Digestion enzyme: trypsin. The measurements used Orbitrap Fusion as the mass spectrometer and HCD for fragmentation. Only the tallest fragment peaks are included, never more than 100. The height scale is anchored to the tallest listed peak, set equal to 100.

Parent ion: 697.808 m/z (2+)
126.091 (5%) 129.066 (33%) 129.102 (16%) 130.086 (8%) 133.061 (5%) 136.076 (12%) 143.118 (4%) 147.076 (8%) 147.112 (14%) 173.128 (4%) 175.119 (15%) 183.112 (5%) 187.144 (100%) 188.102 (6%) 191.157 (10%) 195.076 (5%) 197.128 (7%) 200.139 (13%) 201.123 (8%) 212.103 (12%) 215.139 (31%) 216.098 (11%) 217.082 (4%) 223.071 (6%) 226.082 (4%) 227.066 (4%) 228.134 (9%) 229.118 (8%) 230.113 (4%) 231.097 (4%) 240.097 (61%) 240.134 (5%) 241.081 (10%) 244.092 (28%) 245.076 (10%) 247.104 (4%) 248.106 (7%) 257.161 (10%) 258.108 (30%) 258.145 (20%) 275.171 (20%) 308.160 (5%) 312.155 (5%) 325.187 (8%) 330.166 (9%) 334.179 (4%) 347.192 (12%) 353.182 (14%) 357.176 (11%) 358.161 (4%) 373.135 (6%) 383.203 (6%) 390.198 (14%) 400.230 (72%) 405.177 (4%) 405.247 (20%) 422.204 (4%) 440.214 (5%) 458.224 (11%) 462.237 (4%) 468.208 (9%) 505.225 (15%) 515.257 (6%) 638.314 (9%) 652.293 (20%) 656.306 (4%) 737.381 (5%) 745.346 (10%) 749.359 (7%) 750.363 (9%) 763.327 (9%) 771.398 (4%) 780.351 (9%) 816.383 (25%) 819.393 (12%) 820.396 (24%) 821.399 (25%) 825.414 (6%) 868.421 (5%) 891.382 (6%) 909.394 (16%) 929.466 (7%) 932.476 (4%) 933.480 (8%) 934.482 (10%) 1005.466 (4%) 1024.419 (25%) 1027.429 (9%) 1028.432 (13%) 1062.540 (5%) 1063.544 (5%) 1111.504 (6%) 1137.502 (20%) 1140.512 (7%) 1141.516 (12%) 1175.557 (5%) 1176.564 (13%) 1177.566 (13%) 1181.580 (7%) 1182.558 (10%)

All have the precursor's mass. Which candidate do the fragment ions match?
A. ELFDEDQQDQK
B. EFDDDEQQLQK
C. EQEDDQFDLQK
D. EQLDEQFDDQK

D fits best. Matching the b and y ions to the spectrum gives 4 for A, 2 for B, 4 for C and 10 for D.

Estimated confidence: 0.99
Matched peaks: 147.11 y1 +K, 275.17 y2 +Q, 390.20 y3 +D, 505.23 y4 +D, 652.29 y5 +F, 780.35 y6 +Q, 909.39 y7 +E, 1024.42 y8 +D, 1137.50 y9 +L, 258.11 b2 +EQ, 129.10 y1-H2O, 130.09 y1-NH3, 257.16 y2-H2O, 258.15 y2-NH3, 763.33 y6-NH3, 891.38 y7-H2O, 240.10 b2-H2O, 241.08 b2-NH3, 353.18 b3-H2O, 468.21 b4-H2O, 230.11 a2, 357.18 int(QLD), 358.16 int(LDE), 373.14 int(DEQ), 405.18 int(EQF)